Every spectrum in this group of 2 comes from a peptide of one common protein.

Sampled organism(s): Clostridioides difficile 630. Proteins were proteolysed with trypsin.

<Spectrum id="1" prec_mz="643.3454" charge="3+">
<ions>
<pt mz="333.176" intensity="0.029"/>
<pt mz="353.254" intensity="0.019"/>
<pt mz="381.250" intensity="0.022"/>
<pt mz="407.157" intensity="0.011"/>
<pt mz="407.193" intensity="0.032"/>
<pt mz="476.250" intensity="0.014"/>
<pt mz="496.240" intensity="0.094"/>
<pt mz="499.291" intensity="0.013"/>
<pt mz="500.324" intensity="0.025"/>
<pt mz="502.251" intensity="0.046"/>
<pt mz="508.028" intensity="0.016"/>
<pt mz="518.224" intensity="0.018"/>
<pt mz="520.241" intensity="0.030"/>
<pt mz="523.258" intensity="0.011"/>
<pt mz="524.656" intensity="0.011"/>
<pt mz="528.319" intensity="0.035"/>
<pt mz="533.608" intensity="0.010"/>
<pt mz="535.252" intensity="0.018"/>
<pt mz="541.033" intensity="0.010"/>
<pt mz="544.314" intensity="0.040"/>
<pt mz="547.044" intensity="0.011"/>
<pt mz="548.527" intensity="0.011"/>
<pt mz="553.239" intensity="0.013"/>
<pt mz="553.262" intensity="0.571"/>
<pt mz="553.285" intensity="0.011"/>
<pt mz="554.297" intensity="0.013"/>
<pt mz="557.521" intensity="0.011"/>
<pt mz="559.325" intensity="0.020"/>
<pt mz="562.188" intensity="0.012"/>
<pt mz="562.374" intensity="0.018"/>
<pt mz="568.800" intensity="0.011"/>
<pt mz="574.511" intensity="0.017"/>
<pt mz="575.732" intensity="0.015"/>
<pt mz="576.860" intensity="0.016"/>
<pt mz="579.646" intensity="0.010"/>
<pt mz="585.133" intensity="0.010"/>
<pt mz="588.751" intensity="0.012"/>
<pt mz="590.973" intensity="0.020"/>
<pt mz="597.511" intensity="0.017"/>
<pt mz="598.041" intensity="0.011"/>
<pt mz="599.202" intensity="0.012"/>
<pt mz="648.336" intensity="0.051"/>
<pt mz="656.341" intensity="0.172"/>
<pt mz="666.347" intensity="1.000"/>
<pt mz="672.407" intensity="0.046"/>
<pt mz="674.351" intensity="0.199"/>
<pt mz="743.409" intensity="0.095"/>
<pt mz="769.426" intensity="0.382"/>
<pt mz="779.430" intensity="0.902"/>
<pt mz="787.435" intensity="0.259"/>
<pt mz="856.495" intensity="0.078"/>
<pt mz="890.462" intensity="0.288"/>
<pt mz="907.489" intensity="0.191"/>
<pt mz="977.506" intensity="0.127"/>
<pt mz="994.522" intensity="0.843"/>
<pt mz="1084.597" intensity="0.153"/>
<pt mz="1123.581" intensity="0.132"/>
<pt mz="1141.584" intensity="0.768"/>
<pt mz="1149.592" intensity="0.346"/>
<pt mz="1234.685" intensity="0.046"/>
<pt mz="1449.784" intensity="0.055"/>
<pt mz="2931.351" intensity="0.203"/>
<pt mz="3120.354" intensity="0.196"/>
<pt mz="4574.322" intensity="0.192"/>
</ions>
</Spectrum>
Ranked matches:
#1 DKYPGLIFSQILGYGEK [secure]
Marked peaks: y3 at 333.18, internal-PGLI at 381.25, internal-GYGE at 407.16, b3 at 407.19, internal-IFSQ at 476.25, y4 at 496.24, internal-PGLIF at 528.32, y5-H2O at 535.25, y5 at 553.26, y6-H2O at 648.34, b6-H2O at 656.34, y6 at 666.35, b6 at 674.35, b7-H2O at 769.43, y7 at 779.43, b7 at 787.44, y8-NH3 at 890.46, y8 at 907.49, y9 at 994.52, y10-H2O at 1123.58, y10 at 1141.58, b10 at 1149.59

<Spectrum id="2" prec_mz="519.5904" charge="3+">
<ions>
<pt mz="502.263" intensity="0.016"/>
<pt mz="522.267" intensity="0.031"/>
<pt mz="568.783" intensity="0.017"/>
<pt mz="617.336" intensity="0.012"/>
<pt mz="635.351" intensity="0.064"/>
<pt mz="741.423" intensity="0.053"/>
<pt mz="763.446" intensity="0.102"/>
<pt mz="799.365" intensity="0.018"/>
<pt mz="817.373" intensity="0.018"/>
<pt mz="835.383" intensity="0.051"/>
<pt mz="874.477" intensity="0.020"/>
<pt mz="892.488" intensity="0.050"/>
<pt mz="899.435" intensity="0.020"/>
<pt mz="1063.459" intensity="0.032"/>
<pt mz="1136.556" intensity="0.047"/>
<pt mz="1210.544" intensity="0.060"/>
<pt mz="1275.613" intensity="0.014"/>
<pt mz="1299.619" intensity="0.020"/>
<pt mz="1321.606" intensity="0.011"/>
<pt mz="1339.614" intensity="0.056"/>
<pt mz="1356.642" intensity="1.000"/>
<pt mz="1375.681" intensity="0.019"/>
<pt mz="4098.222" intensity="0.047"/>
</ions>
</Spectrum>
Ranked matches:
#1 SLGYDEEKINNFK [secure]
Marked peaks: y8-H2O(2+) at 502.26, y4 at 522.27, y9(2+) at 568.78, y5 at 635.35, y6 at 763.45, y7-H2O at 874.48, y7 at 892.49, y9 at 1136.56, y10 at 1299.62, y11-NH3 at 1339.61, y11 at 1356.64

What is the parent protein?
(R)-2-hydroxy-4-methylpentanoate CoA-transferase (hadA, Q5U921).

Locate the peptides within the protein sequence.
DKYPGLIFSQILGYGEK (115-131), SLGYDEEKINNFK (380-392).

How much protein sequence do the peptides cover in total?
Out of 399 residues, 30; that is 8%.